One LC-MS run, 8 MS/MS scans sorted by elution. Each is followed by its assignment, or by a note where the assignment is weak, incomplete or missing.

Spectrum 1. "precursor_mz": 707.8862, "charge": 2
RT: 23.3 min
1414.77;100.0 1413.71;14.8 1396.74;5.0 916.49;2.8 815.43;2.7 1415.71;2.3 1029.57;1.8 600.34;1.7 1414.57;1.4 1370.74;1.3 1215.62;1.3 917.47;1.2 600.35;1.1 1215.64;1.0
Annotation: 600.35 is y5, 916.49 is y8, 1029.57 is y9, 1215.64 is y11, 600.34 is b6, 815.43 is b8, 1414.77 is parent
Call: KAGEITSQINTPR, probability 0.45 / KAGEITSQLNTPR, probability 0.45
The I/L forms fit the peaks equally well.

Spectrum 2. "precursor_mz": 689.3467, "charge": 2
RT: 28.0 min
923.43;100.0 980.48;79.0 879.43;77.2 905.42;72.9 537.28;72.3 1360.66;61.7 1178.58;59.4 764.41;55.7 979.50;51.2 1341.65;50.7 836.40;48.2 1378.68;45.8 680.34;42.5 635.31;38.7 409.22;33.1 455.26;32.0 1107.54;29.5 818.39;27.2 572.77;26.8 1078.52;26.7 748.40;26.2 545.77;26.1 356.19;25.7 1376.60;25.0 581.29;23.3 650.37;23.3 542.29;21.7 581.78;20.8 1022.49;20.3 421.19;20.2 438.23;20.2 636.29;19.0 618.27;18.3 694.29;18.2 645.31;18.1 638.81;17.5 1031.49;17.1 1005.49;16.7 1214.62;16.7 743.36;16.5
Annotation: 636.29 is y6, 836.40 is y8, 923.43 is y9, 1022.49 is y10, 356.19 is b4, 455.26 is b5, 542.29 is b6, 618.27 is y6-H2O, 818.39 is y8-H2O, 905.42 is y9-H2O, 645.31 is y13-NH3++, 438.23 is b5-NH3, 680.34 is parent-H2O++
Call: AGLNVSSISADDTK, probability 0.85 / something else, probability 0.15
Calculated monoisotopic mass: 1376.6783 Da
Precursor error: +0.4 ppm
Share of listed intensity explained: 32%
Further peaks fit a co-eluting peptide: SLAQTNNIQAYR, 2+, precursor 689.85. Ions: 409.22 is y3, 537.28 is y4, 650.37 is y5, 764.41 is y6, 979.50 is y8

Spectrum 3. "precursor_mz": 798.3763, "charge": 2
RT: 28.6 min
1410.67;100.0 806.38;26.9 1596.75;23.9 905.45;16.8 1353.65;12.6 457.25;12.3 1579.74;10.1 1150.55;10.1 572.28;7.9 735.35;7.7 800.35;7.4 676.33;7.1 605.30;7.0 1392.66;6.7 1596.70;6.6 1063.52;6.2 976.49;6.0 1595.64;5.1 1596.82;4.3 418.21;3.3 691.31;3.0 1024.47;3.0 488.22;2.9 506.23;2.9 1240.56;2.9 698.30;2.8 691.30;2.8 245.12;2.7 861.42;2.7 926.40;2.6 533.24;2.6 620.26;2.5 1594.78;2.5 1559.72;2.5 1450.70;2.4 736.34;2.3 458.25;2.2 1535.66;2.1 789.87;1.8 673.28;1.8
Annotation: 457.25 is y4, 572.28 is y5, 735.35 is y6, 806.38 is y7, 905.45 is y8, 976.49 is y9, 1063.52 is y10, 1150.55 is y11, 1410.67 is y13, 533.24 is b5, 620.26 is b6, 691.30 is b7, 861.42 is b9, 1024.47 is b10, 1392.66 is y13-H2O, 673.28 is b7-H2O, 789.87 is parent-NH3++, 506.23 is int PYSSA, 605.30 is int PYSSAV
Call: GQPYSSAVAYDPQGR, probability 0.99
Calculated monoisotopic mass: 1594.7376 Da
Precursor error: +0.3 ppm
Share of listed intensity explained: 67%
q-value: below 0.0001

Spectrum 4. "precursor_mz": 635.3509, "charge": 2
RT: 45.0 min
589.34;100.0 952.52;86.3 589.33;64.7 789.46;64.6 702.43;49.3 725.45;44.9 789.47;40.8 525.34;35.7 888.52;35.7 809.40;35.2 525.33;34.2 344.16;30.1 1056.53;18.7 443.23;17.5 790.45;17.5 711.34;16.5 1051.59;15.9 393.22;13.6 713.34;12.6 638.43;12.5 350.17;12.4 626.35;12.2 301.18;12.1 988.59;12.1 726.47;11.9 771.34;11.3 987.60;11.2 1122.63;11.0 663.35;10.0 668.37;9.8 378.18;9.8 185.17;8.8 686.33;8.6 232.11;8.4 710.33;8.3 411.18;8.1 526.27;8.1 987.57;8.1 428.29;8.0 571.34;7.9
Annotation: 393.22 is y3, 589.33 is y5, 702.43 is y6, 789.46 is y7, 952.52 is y8, 1051.59 is y9, 1122.63 is y10, 428.29 is y4-CH4SO, 525.34 is y5-CH4SO, 638.43 is y6-CH4SO, 725.45 is y7-CH4SO, 888.52 is y8-CH4SO, 663.35 is b6-H2O, 626.35 is parent-H2O++, 344.16 is int PVM(ox), 350.17 is int VYS, 443.23 is int PVM(ox)V
Call: FAVYSLPVM(ox)VK, probability 0.99
Calculated monoisotopic mass: 1268.6839 Da
Precursor error: +2.6 ppm
Share of listed intensity explained: 56%
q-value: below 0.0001

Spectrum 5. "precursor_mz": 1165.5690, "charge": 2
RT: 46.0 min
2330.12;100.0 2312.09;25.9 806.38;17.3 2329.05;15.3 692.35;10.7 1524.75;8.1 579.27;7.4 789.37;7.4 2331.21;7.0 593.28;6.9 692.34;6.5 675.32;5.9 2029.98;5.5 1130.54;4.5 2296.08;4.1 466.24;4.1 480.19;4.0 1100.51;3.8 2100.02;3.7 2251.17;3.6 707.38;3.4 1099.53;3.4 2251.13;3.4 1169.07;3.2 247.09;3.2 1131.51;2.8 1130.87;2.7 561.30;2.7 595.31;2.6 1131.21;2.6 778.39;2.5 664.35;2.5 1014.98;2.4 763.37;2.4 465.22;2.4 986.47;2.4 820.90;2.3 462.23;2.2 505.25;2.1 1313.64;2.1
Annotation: 466.24 is y3, 707.38 is y5, 1099.53 is y8, 1313.64 is y10, 1524.75 is y12, 1014.98 is y16++, 2100.02 is y17, 465.22 is b4, 579.27 is b5, 692.35 is b6, 806.38 is b7, 675.32 is b6-NH3, 789.37 is b7-NH3, 1100.51 is b10-H2O, 778.39 is a7, 2330.12 is parent, 462.23 is int AYNI
Call: MVAYNINPNTLNYDLQYQR, probability 0.99
Calculated monoisotopic mass: 2329.1161 Da
Precursor error: +3.1 ppm
Share of listed intensity explained: 61%
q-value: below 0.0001

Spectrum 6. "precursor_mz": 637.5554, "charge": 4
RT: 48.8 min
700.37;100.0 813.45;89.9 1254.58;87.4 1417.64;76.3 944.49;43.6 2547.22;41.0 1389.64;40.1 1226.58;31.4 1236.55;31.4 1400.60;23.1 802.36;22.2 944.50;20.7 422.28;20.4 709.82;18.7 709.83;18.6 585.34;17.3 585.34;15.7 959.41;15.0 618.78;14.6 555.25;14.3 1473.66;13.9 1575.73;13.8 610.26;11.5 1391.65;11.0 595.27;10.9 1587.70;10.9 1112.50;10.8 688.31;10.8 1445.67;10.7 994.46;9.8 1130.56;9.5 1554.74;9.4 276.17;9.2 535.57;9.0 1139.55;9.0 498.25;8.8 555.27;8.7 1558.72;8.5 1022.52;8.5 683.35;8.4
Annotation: 422.28 is y3, 585.34 is y4, 700.37 is y5, 813.45 is y6, 944.49 is y7, 1130.56 is y8, 994.46 is b9, 1254.58 is b11, 1417.64 is b12, 802.36 is b13++, 683.35 is y5-NH3, 1400.60 is b12-NH3, 1226.58 is a11, 1389.64 is a12, 2547.22 is parent, 610.26 is int PYYW
Call: DIHGDKVNDPYYWMIDYFKK, probability 0.90
Calculated monoisotopic mass: 2546.1940 Da
Precursor error: -0.6 ppm
Share of listed intensity explained: 67%
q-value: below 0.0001

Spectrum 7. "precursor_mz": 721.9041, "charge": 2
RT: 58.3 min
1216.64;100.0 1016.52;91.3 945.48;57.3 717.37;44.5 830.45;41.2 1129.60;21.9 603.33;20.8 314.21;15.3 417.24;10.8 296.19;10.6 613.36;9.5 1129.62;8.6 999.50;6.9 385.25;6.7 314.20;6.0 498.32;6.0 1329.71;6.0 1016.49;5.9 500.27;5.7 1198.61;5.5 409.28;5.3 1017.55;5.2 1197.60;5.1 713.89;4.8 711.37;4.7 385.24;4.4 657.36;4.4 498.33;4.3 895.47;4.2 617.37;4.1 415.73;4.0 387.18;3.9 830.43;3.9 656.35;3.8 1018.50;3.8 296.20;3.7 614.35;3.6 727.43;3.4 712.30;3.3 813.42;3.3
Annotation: 417.24 is y3, 603.33 is y4, 717.37 is y5, 830.45 is y6, 415.73 is y6++, 945.48 is y7, 1016.52 is y8, 1129.60 is y9, 1216.64 is y10, 1329.71 is y11, 314.21 is b3, 498.33 is b5, 613.36 is b6, 813.42 is y6-NH3, 999.50 is y8-NH3, 1198.61 is y10-H2O, 656.35 is y11-H2O++, 296.19 is b3-H2O, 409.28 is b4-H2O, 385.24 is int LSLA
Call: ILSLADLNWEIR, probability 0.99
Calculated monoisotopic mass: 1441.7929 Da
Precursor error: +0.5 ppm
Share of listed intensity explained: 83%
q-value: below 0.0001

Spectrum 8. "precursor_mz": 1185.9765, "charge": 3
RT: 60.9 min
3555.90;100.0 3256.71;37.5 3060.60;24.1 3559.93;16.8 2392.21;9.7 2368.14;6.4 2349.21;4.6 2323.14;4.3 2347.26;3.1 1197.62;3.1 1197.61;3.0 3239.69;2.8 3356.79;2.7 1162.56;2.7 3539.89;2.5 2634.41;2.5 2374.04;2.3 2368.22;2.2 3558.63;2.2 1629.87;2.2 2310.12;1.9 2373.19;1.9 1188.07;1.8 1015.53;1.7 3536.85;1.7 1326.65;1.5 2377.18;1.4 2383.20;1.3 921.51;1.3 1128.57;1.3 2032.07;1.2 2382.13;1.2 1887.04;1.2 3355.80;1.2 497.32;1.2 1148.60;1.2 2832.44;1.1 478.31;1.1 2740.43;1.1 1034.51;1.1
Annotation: 921.51 is y7, 2347.26 is y20, 2634.41 is y23, 3060.60 is y27, 3256.71 is y29, 3355.80 is y30, 2832.44 is y25-NH3, 3239.69 is y29-NH3, 478.31 is b5-H2O, 3555.90 is parent, 3356.79 is y30 isotope
Call: ISVPVPNNTTSVNLSWPESVTSLIVHPHVYLR, probability 0.60 / something else, probability 0.40

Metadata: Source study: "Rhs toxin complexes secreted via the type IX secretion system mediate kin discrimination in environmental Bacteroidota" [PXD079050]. The biological source of the sample is Chryseobacterium nematophagum. The sample: material: culture supernatant (secreted proteins); genotype: wild type; time: overnight culture; extract: TCA precipitation. Enzymatic digestion was performed using trypsin. Data were collected on timsTOF HT.